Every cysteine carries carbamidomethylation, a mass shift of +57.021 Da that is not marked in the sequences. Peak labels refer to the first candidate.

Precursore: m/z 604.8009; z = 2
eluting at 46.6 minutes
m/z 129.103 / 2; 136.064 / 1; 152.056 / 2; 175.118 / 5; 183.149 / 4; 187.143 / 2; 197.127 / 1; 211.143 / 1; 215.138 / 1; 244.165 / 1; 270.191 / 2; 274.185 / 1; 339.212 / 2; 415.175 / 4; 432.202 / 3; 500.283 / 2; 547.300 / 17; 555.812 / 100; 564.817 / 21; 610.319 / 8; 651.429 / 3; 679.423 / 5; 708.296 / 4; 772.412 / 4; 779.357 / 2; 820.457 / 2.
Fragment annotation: y1+ +R (175.118) | y3+ +PC (432.202) | y6+ +LNL (772.412) | b2+ +RL (270.191) | y3-NH3+ (415.175) | b3-H3PO4+ (339.212) | b6-H3PO4+ (679.423) | parent-H3PO4++ (555.812) | internal LP-CO (183.149) | internal LP (211.143)
ID: RLS[+79.9663]LNLPCR (95%)
Mods: phosphorylation on S3
Molecular formula: C47H86N17O16PS
Monoisotopic mass: 1207.5897 Da
Explained intensity: 65%
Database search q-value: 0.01
Order not shown by the fragments: R1-L2, L4-L6, P7-C8

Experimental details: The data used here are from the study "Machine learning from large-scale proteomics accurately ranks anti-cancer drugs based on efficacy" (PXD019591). The sample was taken from Homo sapiens. Sample conditions: material: cancer cell line. Digestion was done with trypsin. Analysis was carried out on Q Exactive Plus.